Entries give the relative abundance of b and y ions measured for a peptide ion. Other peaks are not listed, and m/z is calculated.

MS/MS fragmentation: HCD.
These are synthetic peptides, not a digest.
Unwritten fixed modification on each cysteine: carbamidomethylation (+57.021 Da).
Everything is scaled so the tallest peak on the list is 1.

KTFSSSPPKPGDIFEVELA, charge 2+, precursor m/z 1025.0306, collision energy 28
BEGIN PEAKS
[203.14, 0.06] y2
[551.28, 0.06] b5
[638.31, 0.26] b6
[657.85, 0.05] y12++
[735.37, 0.07] b7
[745.39, 0.07] b14++
[809.91, 0.35] b15++
[859.44, 0.54] b16++
[923.96, 1.00] b17++
[960.51, 0.20] b9
[980.51, 0.79] b18++
[1089.55, 0.07] y10
[1229.62, 0.07] b12
[1411.75, 0.09] y13
END PEAKS

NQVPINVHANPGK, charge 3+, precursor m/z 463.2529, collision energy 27
BEGIN PEAKS
[147.11, 0.06] y1
[204.13, 0.01] y2
[243.11, 0.27] b2
[301.19, 0.08] y3
[312.17, 0.02] y6++
[342.18, 0.08] b3
[415.23, 0.03] y4
[418.72, 0.06] y8++
[475.26, 0.05] y9++
[486.27, 0.05] y5
[523.79, 1.00] y10++
[573.32, 0.29] y11++
[623.33, 0.09] y6
[722.39, 0.03] y7
[836.44, 0.10] y8
[949.52, 0.03] y9
[1046.57, 0.02] y10
END PEAKS

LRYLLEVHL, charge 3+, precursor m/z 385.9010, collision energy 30
BEGIN PEAKS
[132.10, 0.01] y1
[217.13, 0.03] b3++
[269.16, 1.00] y2
[270.19, 0.53] b2
[305.68, 0.01] y5++
[368.23, 0.21] y3
[433.26, 0.68] b3
[497.27, 0.33] y4
[512.80, 0.01] b8++
[521.81, 0.01] y8++
[546.34, 0.84] b4
[610.36, 0.15] y5
[659.42, 0.07] b5
[788.47, 0.02] b6
[887.53, 0.01] b7
END PEAKS

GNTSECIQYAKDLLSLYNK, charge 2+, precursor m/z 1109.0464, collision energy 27
BEGIN PEAKS
[261.16, 0.81] y2
[424.22, 0.80] y3
[489.19, 0.18] b5
[537.30, 0.31] y4
[624.34, 1.00] y5
[649.22, 0.23] b6
[737.42, 0.31] y6
[762.31, 0.28] b7
[850.50, 0.25] y7
[864.95, 0.35] y14++
[929.47, 0.19] y15++
[965.53, 0.61] y8
[972.99, 0.35] y16++
[1023.51, 0.34] y17++
[1053.43, 0.32] b9
[1093.63, 0.41] y9
[1124.47, 0.41] b10
[1164.66, 0.56] y10
[1327.73, 0.72] y11
[1455.78, 0.58] y12
[1480.67, 0.31] b13
[1593.76, 0.47] b14
[1728.90, 0.28] y14
[1793.87, 0.37] b16
END PEAKS

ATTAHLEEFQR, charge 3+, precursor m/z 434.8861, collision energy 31
BEGIN PEAKS
[173.09, 0.29] b2
[175.12, 0.24] y1
[303.18, 0.11] y2
[450.25, 0.17] y3
[479.74, 1.00] y7++
[515.26, 0.25] y8++
[565.78, 0.43] y9++
[579.29, 0.28] y4
[595.32, 0.04] b6
[616.31, 0.29] y10++
[708.33, 0.52] y5
[821.42, 0.56] y6
[958.47, 0.10] y7
[1029.51, 0.05] y8
END PEAKS

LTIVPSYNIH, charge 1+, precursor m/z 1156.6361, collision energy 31
BEGIN PEAKS
[156.08, 0.25] y1
[215.14, 0.10] b2
[269.16, 0.10] y2
[328.22, 0.11] b3
[383.20, 0.18] y3
[427.29, 0.08] b4
[546.27, 0.12] y4
[633.30, 0.06] y5
[730.35, 1.00] y6
[774.44, 0.01] b7
[829.42, 0.11] y7
[888.48, 0.05] b8
[942.50, 0.02] y8
[1001.57, 0.04] b9
END PEAKS

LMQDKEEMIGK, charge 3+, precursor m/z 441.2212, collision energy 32
BEGIN PEAKS
[147.11, 0.30] y1
[159.11, 0.01] y3++
[204.13, 1.00] y2
[245.13, 0.10] b2
[317.22, 0.26] y3
[373.18, 0.03] b6++
[417.72, 0.09] y7++
[437.70, 0.01] b7++
[448.26, 0.17] y4
[475.24, 0.10] y8++
[503.22, 0.04] b8++
[539.27, 0.13] y9++
[577.30, 0.14] y5
[588.28, 0.03] b10++
[604.79, 0.49] y10++
[706.34, 0.22] y6
[834.44, 0.13] y7
[874.40, 0.05] b7
[949.47, 0.22] y8
[1005.44, 0.04] b8
[1077.52, 0.03] y9
END PEAKS